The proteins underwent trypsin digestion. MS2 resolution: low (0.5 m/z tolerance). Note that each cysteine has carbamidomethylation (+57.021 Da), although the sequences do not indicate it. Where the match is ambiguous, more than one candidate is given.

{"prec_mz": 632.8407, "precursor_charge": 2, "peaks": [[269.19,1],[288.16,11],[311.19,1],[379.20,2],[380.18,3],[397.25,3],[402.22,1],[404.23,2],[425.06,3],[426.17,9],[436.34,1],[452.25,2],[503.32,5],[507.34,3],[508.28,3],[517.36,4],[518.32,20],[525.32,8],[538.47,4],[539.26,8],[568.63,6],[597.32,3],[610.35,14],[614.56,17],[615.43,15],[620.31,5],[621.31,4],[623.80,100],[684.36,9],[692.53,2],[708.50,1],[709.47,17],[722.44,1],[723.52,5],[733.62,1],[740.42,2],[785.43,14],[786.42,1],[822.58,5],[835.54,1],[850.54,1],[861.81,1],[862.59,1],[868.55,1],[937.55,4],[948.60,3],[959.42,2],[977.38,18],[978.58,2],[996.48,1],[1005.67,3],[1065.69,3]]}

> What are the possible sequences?
  QAQDLALQQNK[+8.0142] (prob. 99%)

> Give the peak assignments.
623.80 -> precursor-H2O++, 709.47 -> y6, 610.35 -> b6-NH3, 426.17 -> b4-NH3, 539.26 -> b5-NH3, 525.32 -> y4, 620.31 -> y5-H2O, 822.58 -> y7, 723.52 -> b7-NH3, 538.47 -> b5-H2O, 937.55 -> y8, 507.34 -> y4-H2O, 1065.69 -> y9, 397.25 -> y3, 425.06 -> b4-H2O, 380.18 -> y3-NH3, 692.53 -> y6-NH3, 740.42 -> b7, 379.20 -> y3-H2O

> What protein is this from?
Pyruvate dehydrogenase E1 component subunit beta (NWMN_1422, A0A0H3KGN6), residues 12 to 22.

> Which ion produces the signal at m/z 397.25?
The peak at m/z 397.25 is the ion y3, which here means the last 3 residues (QNK), charge 1+.